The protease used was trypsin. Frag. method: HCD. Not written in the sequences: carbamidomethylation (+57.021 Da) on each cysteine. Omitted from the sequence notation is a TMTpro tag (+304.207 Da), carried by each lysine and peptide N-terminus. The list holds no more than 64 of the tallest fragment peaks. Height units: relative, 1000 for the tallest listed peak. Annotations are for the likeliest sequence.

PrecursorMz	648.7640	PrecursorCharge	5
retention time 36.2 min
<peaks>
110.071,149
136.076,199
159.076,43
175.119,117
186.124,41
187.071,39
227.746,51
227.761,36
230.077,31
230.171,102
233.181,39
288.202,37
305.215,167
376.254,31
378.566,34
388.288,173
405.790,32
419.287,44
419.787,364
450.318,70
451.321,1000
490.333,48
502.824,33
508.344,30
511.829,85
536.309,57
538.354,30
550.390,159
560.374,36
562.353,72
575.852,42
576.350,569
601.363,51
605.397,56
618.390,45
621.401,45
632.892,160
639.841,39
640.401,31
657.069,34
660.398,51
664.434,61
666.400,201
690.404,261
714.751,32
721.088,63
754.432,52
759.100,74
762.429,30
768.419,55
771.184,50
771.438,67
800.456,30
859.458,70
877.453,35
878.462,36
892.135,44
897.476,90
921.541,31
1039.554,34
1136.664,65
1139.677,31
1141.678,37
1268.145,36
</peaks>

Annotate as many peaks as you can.
451.321 = y1, 550.390 = y2, 664.434 = y3, 419.787 = b2^2, 511.829 = b4^2, 576.350 = b5^2, 632.892 = b6^2, 690.404 = b7^2, 754.432 = b8^2, 666.400 = b10^3, 759.100 = b12^3, 859.458 = b15^3, 897.476 = b16^3, 762.429 = y4-NH3, 877.453 = y5-NH3, 502.824 = b4-H2O^2, 159.076 = DA-CO internal, 187.071 = DA internal, 230.077 = DN internal, 490.333 = GK internal, 618.390 = QGK internal, 768.419 = GKYD internal, 136.076 = imm Y, 305.215 = intact tag, 878.462 = y5-NH3+i

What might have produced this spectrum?
1. TKPSELDQGKYDADDNVK, probability 0.99

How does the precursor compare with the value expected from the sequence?
From the calculated m/z, 648.7638, an error of +0.3 ppm follows.

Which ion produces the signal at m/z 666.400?
For m/z 666.400, the assignment is b10^3: the first 10 residues (TKPSELDQGK), charge 3+.

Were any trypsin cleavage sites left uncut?
1 skipped, after K10.